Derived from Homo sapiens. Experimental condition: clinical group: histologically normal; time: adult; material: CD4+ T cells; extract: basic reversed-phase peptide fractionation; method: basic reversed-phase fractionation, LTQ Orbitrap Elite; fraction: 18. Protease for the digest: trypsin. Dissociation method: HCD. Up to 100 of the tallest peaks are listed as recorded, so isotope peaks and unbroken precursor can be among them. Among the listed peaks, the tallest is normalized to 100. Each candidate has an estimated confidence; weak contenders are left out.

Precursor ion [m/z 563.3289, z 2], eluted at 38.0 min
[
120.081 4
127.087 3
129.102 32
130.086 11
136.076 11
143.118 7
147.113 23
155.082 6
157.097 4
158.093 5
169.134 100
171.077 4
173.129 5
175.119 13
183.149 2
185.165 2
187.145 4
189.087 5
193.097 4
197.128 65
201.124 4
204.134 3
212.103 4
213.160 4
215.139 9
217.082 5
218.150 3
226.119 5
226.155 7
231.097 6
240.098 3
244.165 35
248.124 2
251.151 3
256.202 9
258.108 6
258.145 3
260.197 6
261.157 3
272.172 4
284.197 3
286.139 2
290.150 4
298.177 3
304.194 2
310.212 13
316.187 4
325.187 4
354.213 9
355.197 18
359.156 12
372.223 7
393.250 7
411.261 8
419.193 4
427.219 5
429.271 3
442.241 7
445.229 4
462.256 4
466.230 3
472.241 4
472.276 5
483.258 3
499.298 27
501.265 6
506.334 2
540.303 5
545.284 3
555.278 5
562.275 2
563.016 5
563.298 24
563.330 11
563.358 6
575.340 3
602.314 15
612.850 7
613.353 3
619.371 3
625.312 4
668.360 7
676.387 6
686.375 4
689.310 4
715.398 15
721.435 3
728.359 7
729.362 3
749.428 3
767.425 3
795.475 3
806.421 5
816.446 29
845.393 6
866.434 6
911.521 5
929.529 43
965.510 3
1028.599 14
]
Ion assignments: y1-H2O (129.102); y1-NH3 (130.086); y1 (147.113); a2 (169.134); int. VL-CO (185.165); int. LT-CO (187.145); b2 (197.128); int. VL (213.160); int. LT (215.139); int. QP (226.119); y2-H2O (226.155); int. TE (231.097); int. EQ-H2O (240.098); y2 (244.165); int. EQ (258.108); int. TLT-H2O (298.177); b3 (310.212); int. TLT (316.187); y3-H2O (354.213); y3-NH3 (355.197); int. TEQ (359.156); y3 (372.223); b4-H2O (393.250); b4 (411.261); int. LTLT (429.271); int. TLTE (445.229); int. LTEQ (472.241); y4-H2O (483.258); y4 (501.265); b5-H2O (506.334); precursor^2 (563.330); y5 (602.314); y6 (715.398); y7 (816.446); y8-H2O (911.521); y8 (929.529); y9 (1028.599)
Peptide call: PVLTLTEQPK - secure, 99%
Formula: C51H88N12O16; Theoretical neutral mass: 1124.6441 Da; Error: -0.8 ppm; Intensity explained: 63%; Organism: Homo sapiens